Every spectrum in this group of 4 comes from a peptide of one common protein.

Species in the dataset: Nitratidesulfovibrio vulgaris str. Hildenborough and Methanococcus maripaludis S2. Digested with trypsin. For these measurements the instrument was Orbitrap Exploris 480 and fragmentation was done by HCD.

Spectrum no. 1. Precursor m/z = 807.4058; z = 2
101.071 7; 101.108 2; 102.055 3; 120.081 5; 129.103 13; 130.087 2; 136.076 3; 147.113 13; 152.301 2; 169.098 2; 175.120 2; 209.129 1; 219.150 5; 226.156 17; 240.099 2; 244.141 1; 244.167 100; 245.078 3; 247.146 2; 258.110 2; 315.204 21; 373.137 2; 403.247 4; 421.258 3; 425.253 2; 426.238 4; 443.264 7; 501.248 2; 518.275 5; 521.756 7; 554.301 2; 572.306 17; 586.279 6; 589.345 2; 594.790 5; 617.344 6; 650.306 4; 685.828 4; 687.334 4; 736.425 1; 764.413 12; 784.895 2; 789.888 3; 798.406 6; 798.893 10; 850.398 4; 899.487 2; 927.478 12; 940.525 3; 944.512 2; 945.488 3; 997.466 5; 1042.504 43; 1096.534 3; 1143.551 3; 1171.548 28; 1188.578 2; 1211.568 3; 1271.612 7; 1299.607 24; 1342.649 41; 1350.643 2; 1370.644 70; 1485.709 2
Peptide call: FVRDVFYDEQAPK, 99%
Explained peaks:
- y2, 244.167
- b11, 1370.644
- b8, 1042.504
- a11, 1342.649
- b9, 1171.548
- b10, 1299.607
- y3, 315.204
- y5, 572.306
- y2-H2O, 226.156
- y1-H2O, 129.103
- y1, 147.113
- b7, 927.478
- b6, 764.413
- precursor-NH3 2+, 798.893
- y4, 443.264
- a10, 1271.612
- b8 2+, 521.756
- imm(Q), 101.071
- b5, 617.344
- precursor-H2O 2+, 798.406
- b9 2+, 586.279
- imm(F), 120.081
- b4, 518.275
- y8, 997.466
- a2, 219.150
- b10 2+, 650.306
- y7, 850.398
- b3, 403.247
- y4-NH3, 426.238
- y6, 687.334
- b11 2+, 685.828
- imm(Y), 136.076
- y10, 1211.568
- a9, 1143.551
- imm(E), 102.055
- int. DE, 245.078
- y9, 1096.534
- y1-NH3, 130.087
- y4-H2O, 425.253
- int. DEQ, 373.137
- b4-NH3, 501.248
- y5-H2O, 554.301
- a7, 899.487
- b2, 247.146
- imm(K), 101.108
- y11-NH3, 1350.643
- int. EQ-H2O, 240.099
- int. AP, 169.098
- int. EQ, 258.110
- a5, 589.345

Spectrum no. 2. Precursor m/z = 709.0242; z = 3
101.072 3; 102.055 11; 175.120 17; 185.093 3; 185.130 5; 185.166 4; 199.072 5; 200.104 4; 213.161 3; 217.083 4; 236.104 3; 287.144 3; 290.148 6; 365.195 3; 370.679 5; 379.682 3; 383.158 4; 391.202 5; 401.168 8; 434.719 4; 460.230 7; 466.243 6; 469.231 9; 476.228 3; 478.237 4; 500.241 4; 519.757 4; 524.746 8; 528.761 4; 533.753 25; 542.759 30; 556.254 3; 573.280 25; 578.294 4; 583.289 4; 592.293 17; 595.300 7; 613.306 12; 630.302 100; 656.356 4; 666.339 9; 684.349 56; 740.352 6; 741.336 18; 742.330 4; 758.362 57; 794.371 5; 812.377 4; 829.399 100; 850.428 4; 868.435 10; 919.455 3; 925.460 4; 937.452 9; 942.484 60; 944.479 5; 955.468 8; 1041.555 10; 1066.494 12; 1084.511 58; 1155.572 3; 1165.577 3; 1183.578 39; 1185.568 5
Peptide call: GGLHTFAPSSEVIAQGPWDR, 99%
Explained peaks:
- y5, 630.302
- y7, 829.399
- y8, 942.484
- b11, 1084.511
- y6, 758.362
- b7, 684.349
- b12, 1183.578
- b11 2+, 542.759
- y4, 573.280
- b11-H2O 2+, 533.753
- y6-NH3, 741.336
- b12 2+, 592.293
- y1, 175.120
- b6, 613.306
- b11-H2O, 1066.494
- imm(E), 102.055
- y9, 1041.555
- b9, 868.435
- b7-H2O, 666.339
- b10-H2O, 937.452
- b10-H2O 2+, 469.231
- int. PSSE, 401.168
- b10, 955.468
- b6-H2O, 595.300
- b5, 466.243
- y6-H2O, 740.352
- y2, 290.148
- int. SE-H2O, 199.072
- y6-H2O 2+, 370.679
- b8 2+, 391.202
- int. IA, 185.130
- int. SE, 217.083
- y7-NH3, 812.377
- b9 2+, 434.719
- y8-NH3, 925.460
- b12-H2O 2+, 583.289
- int. VI-CO, 185.166
- int. PSSEV, 500.241
- int. AQ, 200.104
- b10 2+, 478.237
- a7, 656.356
- b9-H2O, 850.428
- b4, 365.195
- y4 2+, 287.144
- b12-H2O, 1165.577
- y6 2+, 379.682
- imm(Q), 101.072
- int. VI, 213.161
- int. PS, 185.093
- y3, 476.228
- y4-NH3, 556.254

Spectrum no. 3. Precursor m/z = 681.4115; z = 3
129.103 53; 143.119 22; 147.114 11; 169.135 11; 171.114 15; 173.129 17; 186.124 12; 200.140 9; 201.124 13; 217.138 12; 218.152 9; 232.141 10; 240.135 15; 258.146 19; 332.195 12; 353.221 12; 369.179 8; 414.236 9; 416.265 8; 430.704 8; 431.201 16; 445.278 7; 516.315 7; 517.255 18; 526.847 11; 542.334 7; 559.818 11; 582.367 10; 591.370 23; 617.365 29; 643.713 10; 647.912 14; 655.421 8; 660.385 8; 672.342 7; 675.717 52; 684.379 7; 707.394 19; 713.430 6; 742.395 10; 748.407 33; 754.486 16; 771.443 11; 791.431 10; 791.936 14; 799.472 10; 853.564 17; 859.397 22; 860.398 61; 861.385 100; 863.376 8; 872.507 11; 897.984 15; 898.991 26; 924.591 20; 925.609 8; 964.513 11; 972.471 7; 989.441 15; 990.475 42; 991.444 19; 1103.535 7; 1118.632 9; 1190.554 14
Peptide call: LGKDKIVVAKELMTAINAK, 99%
Explained peaks:
- y1-H2O, 129.103
- y7, 748.407
- y6, 617.365
- b11 2+, 591.370
- a2, 143.119
- b9, 924.591
- b8, 853.564
- b7, 754.486
- b2, 171.114
- b12 2+, 647.912
- y2-NH3, 201.124
- y3, 332.195
- y10 2+, 559.818
- y16 2+, 872.507
- b10 2+, 526.847
- y1, 147.114
- y18 3+, 643.713
- b15 2+, 799.472
- b11-H2O 2+, 582.367
- y2-H2O, 200.140
- y2, 218.152
- y10, 1118.632
- b4, 414.236
- b6, 655.421
- y5, 516.315
- y4, 445.278
- b5, 542.334
- b13 2+, 713.430

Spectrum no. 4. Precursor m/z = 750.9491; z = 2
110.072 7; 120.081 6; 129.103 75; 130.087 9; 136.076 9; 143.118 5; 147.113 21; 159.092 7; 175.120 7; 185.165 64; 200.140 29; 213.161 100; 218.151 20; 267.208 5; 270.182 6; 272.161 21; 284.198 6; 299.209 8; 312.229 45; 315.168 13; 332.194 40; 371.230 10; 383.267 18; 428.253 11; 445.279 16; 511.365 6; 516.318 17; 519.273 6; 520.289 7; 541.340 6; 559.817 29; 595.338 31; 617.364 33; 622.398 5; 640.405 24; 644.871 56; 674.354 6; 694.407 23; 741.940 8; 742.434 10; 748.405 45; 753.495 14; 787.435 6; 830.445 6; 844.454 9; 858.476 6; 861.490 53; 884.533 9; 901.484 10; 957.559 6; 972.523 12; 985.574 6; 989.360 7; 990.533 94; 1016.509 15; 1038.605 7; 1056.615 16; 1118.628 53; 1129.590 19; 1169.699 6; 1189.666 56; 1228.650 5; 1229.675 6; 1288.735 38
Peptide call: IVVAKELMTAINAK, 99%
Explained peaks:
- b2, 213.161
- y9, 990.533
- y1-H2O, 129.103
- a2, 185.165
- y11, 1189.666
- y12 2+, 644.871
- y8, 861.490
- y10, 1118.628
- b3, 312.229
- y7, 748.405
- y3, 332.194
- y12, 1288.735
- y6, 617.364
- y11 2+, 595.338
- y10 2+, 559.817
- y2-H2O, 200.140
- b6, 640.405
- y13 2+, 694.407
- y1, 147.113
- y2, 218.151
- b4, 383.267
- y5, 516.318
- b10, 1056.615
- y4, 445.279
- b7, 753.495
- y3-NH3, 315.168
- y9-H2O, 972.523
- y4-NH3, 428.253
- precursor-NH3 2+, 742.434
- int. KEL, 371.230
- y1-NH3, 130.087
- b8, 884.533
- int. VAK, 299.209
- precursor-H2O 2+, 741.940
- b10-H2O, 1038.605
- b11, 1169.699
- int. VVA, 270.182
- b5, 511.365
- b9, 985.574
- b6-H2O, 622.398

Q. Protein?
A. OmpA family protein (DVU_1422, Q72C62, Nitratidesulfovibrio vulgaris).

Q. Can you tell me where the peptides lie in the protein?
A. LGKDKIVVAKELMTAINAK (67-85), IVVAKELMTAINAK (72-85), GGLHTFAPSSEVIAQGPWDR (93-112), FVRDVFYDEQAPK (227-239).

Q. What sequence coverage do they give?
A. 15%, that is 52 of 357 residues.